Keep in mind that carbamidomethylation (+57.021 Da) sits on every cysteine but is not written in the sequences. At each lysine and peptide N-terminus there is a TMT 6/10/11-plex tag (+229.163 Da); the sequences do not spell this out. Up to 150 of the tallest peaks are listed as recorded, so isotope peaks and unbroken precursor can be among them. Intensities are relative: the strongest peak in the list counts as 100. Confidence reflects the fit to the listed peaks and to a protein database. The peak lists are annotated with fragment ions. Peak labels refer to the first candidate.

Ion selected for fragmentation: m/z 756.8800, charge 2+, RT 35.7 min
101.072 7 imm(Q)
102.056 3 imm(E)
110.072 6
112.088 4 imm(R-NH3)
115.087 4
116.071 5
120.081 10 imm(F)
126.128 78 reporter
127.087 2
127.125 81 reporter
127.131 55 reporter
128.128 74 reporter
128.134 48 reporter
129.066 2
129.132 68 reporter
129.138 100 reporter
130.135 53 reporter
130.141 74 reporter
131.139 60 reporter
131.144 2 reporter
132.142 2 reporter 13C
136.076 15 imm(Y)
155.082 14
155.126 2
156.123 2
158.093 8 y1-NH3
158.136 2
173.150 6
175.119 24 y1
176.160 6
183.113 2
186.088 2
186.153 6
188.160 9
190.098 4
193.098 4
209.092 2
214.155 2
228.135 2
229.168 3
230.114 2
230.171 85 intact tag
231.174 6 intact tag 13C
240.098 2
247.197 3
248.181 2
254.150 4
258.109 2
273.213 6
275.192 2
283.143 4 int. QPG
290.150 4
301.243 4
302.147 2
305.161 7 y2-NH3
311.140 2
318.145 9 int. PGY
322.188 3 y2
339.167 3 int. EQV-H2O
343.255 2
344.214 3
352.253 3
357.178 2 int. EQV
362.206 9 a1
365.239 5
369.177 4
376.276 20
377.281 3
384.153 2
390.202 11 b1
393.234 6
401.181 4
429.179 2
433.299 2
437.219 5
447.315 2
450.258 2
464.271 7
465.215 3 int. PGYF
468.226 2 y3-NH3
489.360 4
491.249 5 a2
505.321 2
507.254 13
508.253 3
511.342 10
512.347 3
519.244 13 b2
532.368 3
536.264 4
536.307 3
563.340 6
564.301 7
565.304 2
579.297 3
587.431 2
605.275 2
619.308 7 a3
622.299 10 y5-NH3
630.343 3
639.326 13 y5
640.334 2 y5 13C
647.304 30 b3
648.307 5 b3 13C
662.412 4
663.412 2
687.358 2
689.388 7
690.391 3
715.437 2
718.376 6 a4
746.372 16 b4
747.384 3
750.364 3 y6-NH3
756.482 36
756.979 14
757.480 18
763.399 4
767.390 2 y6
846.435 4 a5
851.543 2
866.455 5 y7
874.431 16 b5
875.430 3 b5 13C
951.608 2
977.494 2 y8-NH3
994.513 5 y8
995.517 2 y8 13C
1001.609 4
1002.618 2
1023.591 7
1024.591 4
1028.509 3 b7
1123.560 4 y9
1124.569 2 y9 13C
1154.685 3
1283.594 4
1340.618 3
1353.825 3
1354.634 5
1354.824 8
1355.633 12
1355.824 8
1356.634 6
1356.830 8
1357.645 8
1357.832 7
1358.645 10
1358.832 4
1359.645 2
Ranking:
1) CEQVQPGYFR - 0.99
Bonds covered: 8 of 9 | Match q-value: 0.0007

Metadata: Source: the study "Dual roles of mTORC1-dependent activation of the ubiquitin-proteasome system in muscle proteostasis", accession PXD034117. Sample organism: Mus musculus. Experimental condition: material: skeletal muscle. The digest was prepared with trypsin. Spectra from Q Exactive HF.